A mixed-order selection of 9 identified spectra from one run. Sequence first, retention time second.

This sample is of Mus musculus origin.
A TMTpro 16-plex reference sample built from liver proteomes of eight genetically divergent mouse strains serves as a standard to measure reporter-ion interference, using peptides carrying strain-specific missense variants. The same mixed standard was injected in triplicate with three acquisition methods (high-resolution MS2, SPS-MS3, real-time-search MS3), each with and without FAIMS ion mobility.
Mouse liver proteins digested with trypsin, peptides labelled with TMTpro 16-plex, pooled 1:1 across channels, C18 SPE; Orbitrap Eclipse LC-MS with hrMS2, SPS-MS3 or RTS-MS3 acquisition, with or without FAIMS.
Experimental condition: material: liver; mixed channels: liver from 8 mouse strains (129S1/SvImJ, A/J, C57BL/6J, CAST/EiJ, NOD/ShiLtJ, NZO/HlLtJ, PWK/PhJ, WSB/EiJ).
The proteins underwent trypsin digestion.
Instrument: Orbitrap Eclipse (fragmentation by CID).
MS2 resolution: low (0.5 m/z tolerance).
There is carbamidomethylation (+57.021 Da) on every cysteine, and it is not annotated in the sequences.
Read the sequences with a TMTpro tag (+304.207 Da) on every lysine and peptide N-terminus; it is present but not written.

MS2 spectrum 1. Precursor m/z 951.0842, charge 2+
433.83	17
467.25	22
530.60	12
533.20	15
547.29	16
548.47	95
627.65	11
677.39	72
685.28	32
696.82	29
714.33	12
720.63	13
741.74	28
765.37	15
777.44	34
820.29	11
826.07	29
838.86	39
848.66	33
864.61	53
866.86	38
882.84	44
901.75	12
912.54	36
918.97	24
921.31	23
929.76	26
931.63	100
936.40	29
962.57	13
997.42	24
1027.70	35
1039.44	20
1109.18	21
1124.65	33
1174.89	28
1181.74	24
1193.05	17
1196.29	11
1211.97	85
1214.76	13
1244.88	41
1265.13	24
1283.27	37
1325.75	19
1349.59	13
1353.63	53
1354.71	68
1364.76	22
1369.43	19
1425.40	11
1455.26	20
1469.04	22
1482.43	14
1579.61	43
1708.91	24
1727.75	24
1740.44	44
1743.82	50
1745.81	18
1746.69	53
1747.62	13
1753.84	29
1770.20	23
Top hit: NLSTGSGKPK, 99%
Identified fragments:
433.83	17	?
467.25	22	?
530.60	12	?
533.20	15	?
547.29	16	?
548.47	95	y2
627.65	11	?
677.39	72	b8++
685.28	32	y8++
696.82	29	?
714.33	12	?
720.63	13	b4
741.74	28	?
765.37	15	?
777.44	34	b5
820.29	11	?
826.07	29	?
838.86	39	?
848.66	33	?
864.61	53	b6
866.86	38	?
882.84	44	?
901.75	12	?
912.54	36	?
918.97	24	?
921.31	23	b7
929.76	26	?
931.63	100	?
936.40	29	?
962.57	13	y3-H2O
997.42	24	?
1027.70	35	?
1039.44	20	?
1109.18	21	?
1124.65	33	y5
1174.89	28	?
1181.74	24	y6
1193.05	17	?
1196.29	11	?
1211.97	85	?
1214.76	13	?
1244.88	41	?
1265.13	24	?
1283.27	37	?
1325.75	19	?
1349.59	13	?
1353.63	53	b8
1354.71	68	?
1364.76	22	?
1369.43	19	?
1425.40	11	?
1455.26	20	?
1469.04	22	?
1482.43	14	?
1579.61	43	?
1708.91	24	?
1727.75	24	?
1740.44	44	?
1743.82	50	?
1745.81	18	?
1746.69	53	?
1747.62	13	?
1753.84	29	?
1770.20	23	?
RT: 31.7 min

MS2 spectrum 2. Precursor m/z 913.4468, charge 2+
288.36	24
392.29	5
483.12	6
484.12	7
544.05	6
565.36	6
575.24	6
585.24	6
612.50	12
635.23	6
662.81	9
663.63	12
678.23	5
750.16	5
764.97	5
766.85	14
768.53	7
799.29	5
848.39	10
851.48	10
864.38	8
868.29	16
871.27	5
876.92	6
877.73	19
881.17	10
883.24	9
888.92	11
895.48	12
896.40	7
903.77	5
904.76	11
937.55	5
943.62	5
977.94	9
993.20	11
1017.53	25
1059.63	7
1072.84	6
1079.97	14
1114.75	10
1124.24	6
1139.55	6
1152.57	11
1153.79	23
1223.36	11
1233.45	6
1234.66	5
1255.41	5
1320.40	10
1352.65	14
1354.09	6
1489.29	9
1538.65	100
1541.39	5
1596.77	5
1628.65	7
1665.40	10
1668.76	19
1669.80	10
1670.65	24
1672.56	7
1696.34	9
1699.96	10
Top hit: SNSSEQSQAEADLR, 99%
Identified fragments:
288.36	24	y2
392.29	5	b1
483.12	6	?
484.12	7	?
544.05	6	?
565.36	6	a3
575.24	6	b3-H2O
585.24	6	y5-H2O
612.50	12	?
635.23	6	?
662.81	9	?
663.63	12	?
678.23	5	?
750.16	5	?
764.97	5	?
766.85	14	?
768.53	7	?
799.29	5	?
848.39	10	?
851.48	10	?
864.38	8	?
868.29	16	?
871.27	5	?
876.92	6	?
877.73	19	?
881.17	10	?
883.24	9	?
888.92	11	?
895.48	12	?
896.40	7	?
903.77	5	?
904.76	11	prec-H2O++
937.55	5	b6
943.62	5	?
977.94	9	?
993.20	11	?
1017.53	25	y9
1059.63	7	?
1072.84	6	?
1079.97	14	?
1114.75	10	?
1124.24	6	?
1139.55	6	?
1152.57	11	b8
1153.79	23	?
1223.36	11	b9
1233.45	6	y11
1234.66	5	?
1255.41	5	?
1320.40	10	y12
1352.65	14	b10
1354.09	6	?
1489.29	9	?
1538.65	100	b12
1541.39	5	?
1596.77	5	?
1628.65	7	?
1665.40	10	?
1668.76	19	?
1669.80	10	?
1670.65	24	?
1672.56	7	?
1696.34	9	?
1699.96	10	?
RT: 13.5 min

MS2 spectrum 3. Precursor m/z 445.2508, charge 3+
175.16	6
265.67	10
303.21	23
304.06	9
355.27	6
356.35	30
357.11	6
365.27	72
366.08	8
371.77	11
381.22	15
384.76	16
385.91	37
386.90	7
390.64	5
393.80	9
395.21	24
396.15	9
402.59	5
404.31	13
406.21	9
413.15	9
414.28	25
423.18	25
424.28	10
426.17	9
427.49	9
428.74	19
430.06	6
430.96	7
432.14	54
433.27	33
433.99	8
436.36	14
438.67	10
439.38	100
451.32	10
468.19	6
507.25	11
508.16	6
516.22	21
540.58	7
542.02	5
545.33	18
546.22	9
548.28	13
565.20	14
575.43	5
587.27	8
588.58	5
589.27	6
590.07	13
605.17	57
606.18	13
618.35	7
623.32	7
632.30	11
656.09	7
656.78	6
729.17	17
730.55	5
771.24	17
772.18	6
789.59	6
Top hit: VSGGPSLEQR, 99%
Identified fragments:
175.16	6	y1
265.67	10	?
303.21	23	y2
304.06	9	?
355.27	6	?
356.35	30	?
357.11	6	?
365.27	72	y6++
366.08	8	?
371.77	11	?
381.22	15	?
384.76	16	?
385.91	37	?
386.90	7	?
390.64	5	?
393.80	9	y7++
395.21	24	b6++
396.15	9	?
402.59	5	?
404.31	13	b1
406.21	9	?
413.15	9	?
414.28	25	?
423.18	25	?
424.28	10	?
426.17	9	?
427.49	9	?
428.74	19	?
430.06	6	?
430.96	7	?
432.14	54	y3
433.27	33	?
433.99	8	?
436.36	14	?
438.67	10	?
439.38	100	prec-H2O+++
451.32	10	?
468.19	6	?
507.25	11	?
508.16	6	?
516.22	21	b8++
540.58	7	?
542.02	5	?
545.33	18	y4
546.22	9	y4 13C
548.28	13	b3
565.20	14	?
575.43	5	?
587.27	8	b4-H2O
588.58	5	?
589.27	6	?
590.07	13	?
605.17	57	b4
606.18	13	b4 13C
618.35	7	?
623.32	7	?
632.30	11	y5
656.09	7	?
656.78	6	?
729.17	17	y6
730.55	5	?
771.24	17	?
772.18	6	?
789.59	6	b6
RT: 24.3 min

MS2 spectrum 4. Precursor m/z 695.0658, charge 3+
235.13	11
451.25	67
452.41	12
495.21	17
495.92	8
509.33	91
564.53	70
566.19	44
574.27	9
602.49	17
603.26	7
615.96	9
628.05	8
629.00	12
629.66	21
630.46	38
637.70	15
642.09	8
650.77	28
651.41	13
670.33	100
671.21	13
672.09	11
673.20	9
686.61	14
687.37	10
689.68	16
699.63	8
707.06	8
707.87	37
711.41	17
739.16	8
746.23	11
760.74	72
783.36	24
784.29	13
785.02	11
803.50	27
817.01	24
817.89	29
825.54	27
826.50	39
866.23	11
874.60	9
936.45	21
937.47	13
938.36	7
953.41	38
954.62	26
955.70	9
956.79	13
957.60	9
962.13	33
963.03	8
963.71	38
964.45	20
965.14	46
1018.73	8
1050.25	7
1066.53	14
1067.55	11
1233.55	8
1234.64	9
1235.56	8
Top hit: SYDLPHLQNFIK, 99%
Identified fragments:
235.13	11	?
451.25	67	y1
452.41	12	y1 13C
495.21	17	?
495.92	8	?
509.33	91	b6++
564.53	70	y2
566.19	44	b7++
574.27	9	?
602.49	17	y7++
603.26	7	?
615.96	9	?
628.05	8	?
629.00	12	?
629.66	21	b8++
630.46	38	?
637.70	15	?
642.09	8	?
650.77	28	y8++
651.41	13	?
670.33	100	b3
671.21	13	b3 13C
672.09	11	?
673.20	9	?
686.61	14	?
687.37	10	?
689.68	16	?
699.63	8	?
707.06	8	?
707.87	37	y9++
711.41	17	y3
739.16	8	?
746.23	11	?
760.74	72	b10++
783.36	24	b4
784.29	13	b4 13C
785.02	11	?
803.50	27	?
817.01	24	b11++
817.89	29	?
825.54	27	y4
826.50	39	?
866.23	11	?
874.60	9	?
936.45	21	y5-NH3
937.47	13	y5-NH3 13C
938.36	7	?
953.41	38	y5
954.62	26	?
955.70	9	?
956.79	13	?
957.60	9	?
962.13	33	?
963.03	8	?
963.71	38	?
964.45	20	?
965.14	46	?
1018.73	8	?
1050.25	7	?
1066.53	14	y6
1067.55	11	y6 13C
1233.55	8	?
1234.64	9	?
1235.56	8	?
RT: 84.8 min

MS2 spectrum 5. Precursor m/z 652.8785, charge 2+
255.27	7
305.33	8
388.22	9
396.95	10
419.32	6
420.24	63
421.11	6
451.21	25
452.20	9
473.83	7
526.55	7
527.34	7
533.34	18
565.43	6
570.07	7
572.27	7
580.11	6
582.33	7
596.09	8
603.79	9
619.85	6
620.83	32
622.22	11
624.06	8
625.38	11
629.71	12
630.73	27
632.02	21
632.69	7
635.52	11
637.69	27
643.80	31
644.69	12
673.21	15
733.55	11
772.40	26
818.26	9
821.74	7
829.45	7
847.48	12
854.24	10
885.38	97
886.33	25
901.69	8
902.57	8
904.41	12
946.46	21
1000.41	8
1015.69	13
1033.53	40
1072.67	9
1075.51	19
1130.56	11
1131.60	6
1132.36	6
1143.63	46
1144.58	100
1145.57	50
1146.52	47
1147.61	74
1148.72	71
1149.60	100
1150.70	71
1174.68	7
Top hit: DIVTNVSPR, 99%
Identified fragments:
255.27	7	?
305.33	8	?
388.22	9	?
396.95	10	?
419.32	6	?
420.24	63	b1
421.11	6	b1 13C
451.21	25	?
452.20	9	?
473.83	7	?
526.55	7	?
527.34	7	?
533.34	18	b2
565.43	6	?
570.07	7	?
572.27	7	y5
580.11	6	?
582.33	7	?
596.09	8	?
603.79	9	?
619.85	6	?
620.83	32	?
622.22	11	?
624.06	8	?
625.38	11	?
629.71	12	?
630.73	27	?
632.02	21	?
632.69	7	?
635.52	11	?
637.69	27	?
643.80	31	prec-H2O++
644.69	12	?
673.21	15	y6
733.55	11	b4
772.40	26	y7
818.26	9	?
821.74	7	?
829.45	7	b5-H2O
847.48	12	b5
854.24	10	?
885.38	97	y8
886.33	25	y8 13C
901.69	8	?
902.57	8	?
904.41	12	?
946.46	21	b6
1000.41	8	?
1015.69	13	?
1033.53	40	b7
1072.67	9	?
1075.51	19	?
1130.56	11	b8
1131.60	6	b8 13C
1132.36	6	?
1143.63	46	?
1144.58	100	?
1145.57	50	?
1146.52	47	?
1147.61	74	?
1148.72	71	?
1149.60	100	?
1150.70	71	?
1174.68	7	?
RT: 40.5 min

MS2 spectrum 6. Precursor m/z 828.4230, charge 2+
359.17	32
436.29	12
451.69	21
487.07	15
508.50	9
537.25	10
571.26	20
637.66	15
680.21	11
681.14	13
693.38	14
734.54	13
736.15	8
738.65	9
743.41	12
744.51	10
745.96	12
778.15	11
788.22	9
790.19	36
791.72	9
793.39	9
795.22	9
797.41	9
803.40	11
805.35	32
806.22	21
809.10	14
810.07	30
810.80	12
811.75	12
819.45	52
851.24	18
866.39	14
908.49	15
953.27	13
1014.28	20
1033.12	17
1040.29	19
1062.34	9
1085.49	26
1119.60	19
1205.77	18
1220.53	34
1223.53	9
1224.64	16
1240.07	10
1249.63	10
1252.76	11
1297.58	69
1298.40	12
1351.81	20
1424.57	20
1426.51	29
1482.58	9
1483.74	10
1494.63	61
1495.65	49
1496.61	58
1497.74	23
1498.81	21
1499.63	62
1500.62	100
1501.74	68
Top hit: MTGSGIYAPDSPR, 99%
Identified fragments:
359.17	32	y3
436.29	12	b1
451.69	21	?
487.07	15	?
508.50	9	?
537.25	10	b2
571.26	20	y5
637.66	15	?
680.21	11	?
681.14	13	?
693.38	14	?
734.54	13	?
736.15	8	?
738.65	9	?
743.41	12	?
744.51	10	?
745.96	12	?
778.15	11	?
788.22	9	?
790.19	36	?
791.72	9	?
793.39	9	?
795.22	9	?
797.41	9	?
803.40	11	?
805.35	32	y7
806.22	21	?
809.10	14	?
810.07	30	?
810.80	12	?
811.75	12	?
819.45	52	prec-H2O++
851.24	18	?
866.39	14	?
908.49	15	?
953.27	13	?
1014.28	20	?
1033.12	17	?
1040.29	19	?
1062.34	9	y10
1085.49	26	b8
1119.60	19	y11
1205.77	18	?
1220.53	34	y12
1223.53	9	?
1224.64	16	?
1240.07	10	?
1249.63	10	?
1252.76	11	?
1297.58	69	b10
1298.40	12	b10 13C
1351.81	20	?
1424.57	20	?
1426.51	29	?
1482.58	9	?
1483.74	10	?
1494.63	61	?
1495.65	49	?
1496.61	58	?
1497.74	23	?
1498.81	21	?
1499.63	62	?
1500.62	100	?
1501.74	68	?
RT: 46.8 min

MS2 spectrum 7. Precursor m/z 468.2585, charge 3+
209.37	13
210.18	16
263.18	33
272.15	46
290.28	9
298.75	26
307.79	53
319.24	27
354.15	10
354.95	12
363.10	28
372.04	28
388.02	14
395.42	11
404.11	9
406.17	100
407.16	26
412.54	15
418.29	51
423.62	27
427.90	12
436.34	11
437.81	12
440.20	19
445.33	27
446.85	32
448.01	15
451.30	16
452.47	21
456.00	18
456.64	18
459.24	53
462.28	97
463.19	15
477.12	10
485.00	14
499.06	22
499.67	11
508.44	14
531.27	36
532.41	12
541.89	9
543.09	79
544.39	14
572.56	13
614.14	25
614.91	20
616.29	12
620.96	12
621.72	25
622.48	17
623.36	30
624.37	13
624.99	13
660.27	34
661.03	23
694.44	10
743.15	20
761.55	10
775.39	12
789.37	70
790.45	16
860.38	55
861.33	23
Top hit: IIEEAHSSGR, 99%
Identified fragments:
209.37	13	?
210.18	16	?
263.18	33	?
272.15	46	y5++
290.28	9	?
298.75	26	?
307.79	53	y6++
319.24	27	y3
354.15	10	?
354.95	12	?
363.10	28	?
372.04	28	y7++
388.02	14	?
395.42	11	?
404.11	9	?
406.17	100	y4
407.16	26	y4 13C
412.54	15	?
418.29	51	b1
423.62	27	?
427.90	12	?
436.34	11	?
437.81	12	?
440.20	19	?
445.33	27	?
446.85	32	?
448.01	15	?
451.30	16	?
452.47	21	?
456.00	18	?
456.64	18	?
459.24	53	?
462.28	97	prec-H2O+++
463.19	15	?
477.12	10	?
485.00	14	?
499.06	22	?
499.67	11	?
508.44	14	?
531.27	36	b2
532.41	12	b2 13C
541.89	9	?
543.09	79	y5 or b7++
544.39	14	?
572.56	13	?
614.14	25	y6
614.91	20	?
616.29	12	?
620.96	12	?
621.72	25	?
622.48	17	?
623.36	30	?
624.37	13	?
624.99	13	?
660.27	34	b3
661.03	23	?
694.44	10	?
743.15	20	y7
761.55	10	?
775.39	12	?
789.37	70	b4
790.45	16	b4 13C
860.38	55	b5
861.33	23	b5 13C
RT: 17.4 min

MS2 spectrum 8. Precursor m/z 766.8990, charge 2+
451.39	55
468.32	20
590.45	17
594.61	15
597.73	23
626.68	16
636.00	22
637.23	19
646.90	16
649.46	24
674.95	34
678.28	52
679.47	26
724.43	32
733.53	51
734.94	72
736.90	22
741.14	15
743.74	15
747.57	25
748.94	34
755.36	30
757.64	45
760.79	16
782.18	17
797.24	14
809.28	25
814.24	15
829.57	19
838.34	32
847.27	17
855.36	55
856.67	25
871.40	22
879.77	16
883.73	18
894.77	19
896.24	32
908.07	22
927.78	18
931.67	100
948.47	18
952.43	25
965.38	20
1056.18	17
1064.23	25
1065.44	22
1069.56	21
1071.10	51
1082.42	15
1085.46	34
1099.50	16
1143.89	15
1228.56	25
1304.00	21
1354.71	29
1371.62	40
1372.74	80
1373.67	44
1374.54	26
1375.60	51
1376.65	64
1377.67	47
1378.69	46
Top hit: EEDMSWK, 98%
Identified fragments:
451.39	55	y1
468.32	20	?
590.45	17	?
594.61	15	?
597.73	23	?
626.68	16	?
636.00	22	?
637.23	19	?
646.90	16	?
649.46	24	?
674.95	34	?
678.28	52	b3
679.47	26	b3 13C
724.43	32	y3
733.53	51	?
734.94	72	?
736.90	22	?
741.14	15	?
743.74	15	?
747.57	25	?
748.94	34	?
755.36	30	?
757.64	45	prec-H2O++
760.79	16	?
782.18	17	?
797.24	14	?
809.28	25	b4
814.24	15	?
829.57	19	?
838.34	32	?
847.27	17	?
855.36	55	y4
856.67	25	?
871.40	22	?
879.77	16	?
883.73	18	?
894.77	19	?
896.24	32	b5
908.07	22	?
927.78	18	?
931.67	100	?
948.47	18	?
952.43	25	y5-H2O
965.38	20	?
1056.18	17	?
1064.23	25	?
1065.44	22	?
1069.56	21	?
1071.10	51	?
1082.42	15	b6
1085.46	34	?
1099.50	16	y6
1143.89	15	?
1228.56	25	?
1304.00	21	?
1354.71	29	?
1371.62	40	?
1372.74	80	?
1373.67	44	?
1374.54	26	?
1375.60	51	?
1376.65	64	?
1377.67	47	?
1378.69	46	?
RT: 55.7 min

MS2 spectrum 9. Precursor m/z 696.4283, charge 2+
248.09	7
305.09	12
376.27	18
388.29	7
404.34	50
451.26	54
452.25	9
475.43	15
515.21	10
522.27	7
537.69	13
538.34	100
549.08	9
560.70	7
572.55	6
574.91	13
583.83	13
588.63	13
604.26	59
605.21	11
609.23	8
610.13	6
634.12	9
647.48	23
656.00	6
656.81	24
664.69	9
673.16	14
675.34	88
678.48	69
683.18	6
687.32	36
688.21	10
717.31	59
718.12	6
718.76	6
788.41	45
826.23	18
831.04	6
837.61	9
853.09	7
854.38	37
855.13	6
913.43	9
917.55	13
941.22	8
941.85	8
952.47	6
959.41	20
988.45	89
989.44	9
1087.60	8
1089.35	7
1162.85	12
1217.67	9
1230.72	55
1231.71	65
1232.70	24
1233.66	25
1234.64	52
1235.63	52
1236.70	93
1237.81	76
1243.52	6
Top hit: VAELHSK, 98%
Identified fragments:
248.09	7	?
305.09	12	?
376.27	18	a1
388.29	7	?
404.34	50	b1
451.26	54	y1
452.25	9	y1 13C
475.43	15	b2
515.21	10	?
522.27	7	?
537.69	13	?
538.34	100	y2
549.08	9	?
560.70	7	?
572.55	6	?
574.91	13	?
583.83	13	?
588.63	13	?
604.26	59	b3
605.21	11	b3 13C
609.23	8	?
610.13	6	?
634.12	9	?
647.48	23	?
656.00	6	?
656.81	24	?
664.69	9	?
673.16	14	?
675.34	88	y3
678.48	69	?
683.18	6	?
687.32	36	prec-H2O++
688.21	10	?
717.31	59	b4
718.12	6	b4 13C
718.76	6	?
788.41	45	y4
826.23	18	?
831.04	6	?
837.61	9	?
853.09	7	?
854.38	37	b5
855.13	6	?
913.43	9	a6
917.55	13	y5
941.22	8	?
941.85	8	?
952.47	6	?
959.41	20	?
988.45	89	y6
989.44	9	y6 13C
1087.60	8	?
1089.35	7	?
1162.85	12	?
1217.67	9	?
1230.72	55	?
1231.71	65	?
1232.70	24	?
1233.66	25	?
1234.64	52	?
1235.63	52	?
1236.70	93	?
1237.81	76	?
1243.52	6	?
RT: 30.0 min